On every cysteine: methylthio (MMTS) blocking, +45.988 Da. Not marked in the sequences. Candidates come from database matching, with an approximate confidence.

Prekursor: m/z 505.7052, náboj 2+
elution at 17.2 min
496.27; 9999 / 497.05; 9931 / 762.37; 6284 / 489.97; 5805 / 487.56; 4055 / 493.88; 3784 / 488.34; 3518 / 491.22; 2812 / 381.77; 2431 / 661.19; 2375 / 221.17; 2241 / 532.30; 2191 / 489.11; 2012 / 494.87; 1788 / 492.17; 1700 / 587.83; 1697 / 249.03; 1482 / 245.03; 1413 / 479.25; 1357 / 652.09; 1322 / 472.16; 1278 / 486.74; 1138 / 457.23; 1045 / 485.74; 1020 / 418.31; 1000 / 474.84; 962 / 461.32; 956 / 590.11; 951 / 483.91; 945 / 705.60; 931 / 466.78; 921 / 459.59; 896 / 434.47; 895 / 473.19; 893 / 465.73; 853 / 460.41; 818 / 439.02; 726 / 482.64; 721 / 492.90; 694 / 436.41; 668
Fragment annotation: {"y5": 532.30, "y6": 661.19, "y7": 762.37, "y7++": 381.77, "b2": 249.03, "b4": 479.25, "y4-H2O": 457.23, "b4-H2O": 461.32, "a2": 221.17, "precursor-H2O++": 496.27}
ID: CVTEGQGDR (prob. 0.95)
Chemical formula: C37H63N13O16S2; Error: +0.1 ppm; Intensity explained: 35%; Precursor neutral mass: 1009.396 Da; Residues the ladder does not order: C1-V2, G5-R9

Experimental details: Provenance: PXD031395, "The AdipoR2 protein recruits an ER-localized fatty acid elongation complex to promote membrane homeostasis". The study covers Caenorhabditis elegans and Homo sapiens. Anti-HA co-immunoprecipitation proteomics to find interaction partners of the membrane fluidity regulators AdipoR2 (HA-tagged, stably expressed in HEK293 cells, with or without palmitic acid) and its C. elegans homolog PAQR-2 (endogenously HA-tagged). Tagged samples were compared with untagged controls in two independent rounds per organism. Recorded for this sample: material: whole worms; extract: anti-HA immunoprecipitate; method: Orbitrap Fusion, CID ion trap. enzyme=trypsin. The fragmentation method was CID. Fragment m/z values are accurate only to about 0.5.